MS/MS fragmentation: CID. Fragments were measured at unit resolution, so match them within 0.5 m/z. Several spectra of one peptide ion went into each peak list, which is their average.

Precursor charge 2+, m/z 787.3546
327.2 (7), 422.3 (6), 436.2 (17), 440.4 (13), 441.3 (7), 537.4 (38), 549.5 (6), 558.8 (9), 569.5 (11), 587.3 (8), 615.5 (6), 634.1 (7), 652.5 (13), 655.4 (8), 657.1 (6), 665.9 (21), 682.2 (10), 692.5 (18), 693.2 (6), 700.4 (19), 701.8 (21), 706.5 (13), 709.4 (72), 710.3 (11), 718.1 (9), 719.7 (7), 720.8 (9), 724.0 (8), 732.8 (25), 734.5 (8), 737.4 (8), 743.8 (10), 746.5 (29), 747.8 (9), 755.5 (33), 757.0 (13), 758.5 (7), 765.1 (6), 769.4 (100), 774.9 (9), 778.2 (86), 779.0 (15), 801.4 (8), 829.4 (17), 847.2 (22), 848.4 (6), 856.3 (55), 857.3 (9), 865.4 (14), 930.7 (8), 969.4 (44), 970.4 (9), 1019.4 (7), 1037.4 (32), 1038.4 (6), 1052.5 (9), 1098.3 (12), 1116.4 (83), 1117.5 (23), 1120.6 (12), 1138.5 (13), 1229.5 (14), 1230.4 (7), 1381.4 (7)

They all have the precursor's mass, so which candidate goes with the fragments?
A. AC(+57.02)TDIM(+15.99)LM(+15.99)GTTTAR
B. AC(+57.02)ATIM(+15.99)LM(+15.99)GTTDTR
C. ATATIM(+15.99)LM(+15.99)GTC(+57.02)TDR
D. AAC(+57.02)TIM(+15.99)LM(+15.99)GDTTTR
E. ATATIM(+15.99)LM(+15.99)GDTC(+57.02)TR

Pick E, ATATIM(+15.99)LM(+15.99)GDTC(+57.02)TR. The b and y ions that match come to 1 for A, 0 for B, 12 for C, 0 for D and 16 for E.

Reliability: very high
Fragment assignments:
- y3 +C(+57.02)TR, 436.2
- y4 +T, 537.4
- y6 +GD, 709.4
- y7 +M(+15.99), 856.3
- y8 +L, 969.4
- y9 +M(+15.99), 1116.4
- y9²⁺, 558.8
- y10 +I, 1229.5
- y10²⁺, 615.5
- y11²⁺ +T, 665.9
- y12²⁺ +A, 701.8
- b8, 865.4
- b10 +GD, 1037.4
- b11 +T, 1138.5
- b4-H2O, 327.2
- b6-H2O, 587.3
- b7-H2O, 700.4
- b10-H2O, 1019.4
- precursor-H2O²⁺, 778.2
- y6 isotope, 710.3
- y7 isotope, 857.3
- y8 isotope, 970.4
- b10 isotope, 1038.4
- y9 isotope, 1117.5
- y10 isotope, 1230.4